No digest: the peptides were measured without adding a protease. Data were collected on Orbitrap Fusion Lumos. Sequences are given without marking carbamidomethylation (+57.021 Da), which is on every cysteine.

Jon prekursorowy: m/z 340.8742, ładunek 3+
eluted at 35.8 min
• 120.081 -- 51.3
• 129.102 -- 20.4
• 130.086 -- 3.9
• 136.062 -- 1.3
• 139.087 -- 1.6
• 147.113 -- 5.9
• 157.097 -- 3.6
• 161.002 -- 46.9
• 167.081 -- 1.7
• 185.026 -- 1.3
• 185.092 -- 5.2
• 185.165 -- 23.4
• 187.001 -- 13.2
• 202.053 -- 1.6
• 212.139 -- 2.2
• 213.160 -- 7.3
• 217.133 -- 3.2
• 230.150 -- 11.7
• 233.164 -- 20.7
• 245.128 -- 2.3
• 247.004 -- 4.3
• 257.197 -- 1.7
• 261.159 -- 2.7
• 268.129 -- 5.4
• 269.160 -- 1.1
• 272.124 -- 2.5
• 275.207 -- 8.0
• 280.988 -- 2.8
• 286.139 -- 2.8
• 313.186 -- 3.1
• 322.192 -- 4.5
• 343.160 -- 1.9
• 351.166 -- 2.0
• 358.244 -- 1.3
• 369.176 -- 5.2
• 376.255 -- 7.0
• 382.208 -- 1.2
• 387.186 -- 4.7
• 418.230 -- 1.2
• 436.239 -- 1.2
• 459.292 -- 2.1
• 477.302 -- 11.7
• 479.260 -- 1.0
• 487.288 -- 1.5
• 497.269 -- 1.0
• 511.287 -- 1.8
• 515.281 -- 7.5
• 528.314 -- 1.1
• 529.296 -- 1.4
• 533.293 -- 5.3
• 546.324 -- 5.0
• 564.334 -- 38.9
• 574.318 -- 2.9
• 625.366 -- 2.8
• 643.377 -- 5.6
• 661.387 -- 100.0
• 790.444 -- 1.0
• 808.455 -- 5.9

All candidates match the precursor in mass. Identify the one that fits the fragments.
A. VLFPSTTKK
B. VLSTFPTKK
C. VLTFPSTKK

The answer is A, VLFPSTTKK. Counting the matched b and y ions gives 8 for A, 5 for B and 5 for C.

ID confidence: confident, 99%
Ions assigned:
147.113 → y1
275.207 → y2
376.255 → y3
477.302 → y4
564.334 → y5
661.387 → y6
808.455 → y7
213.160 → b2
129.102 → y1-H2O
130.086 → y1-NH3
257.197 → y2-H2O
358.244 → y3-H2O
459.292 → y4-H2O
230.150 → y4-H2O^2+
546.324 → y5-H2O
643.377 → y6-H2O
322.192 → y6-H2O^2+
790.444 → y7-H2O
185.165 → a2
157.097 → internal-PS-CO
167.081 → internal-PS-H2O
185.092 → internal-PS
217.133 → internal-FP-CO
233.164 → internal-LF-CO
245.128 → internal-FP
261.159 → internal-LF
268.129 → internal-PST-H2O
286.139 → internal-PST
387.186 → internal-PSTT
418.230 → internal-STTK
515.281 → internal-PSTTK
120.081 → imm F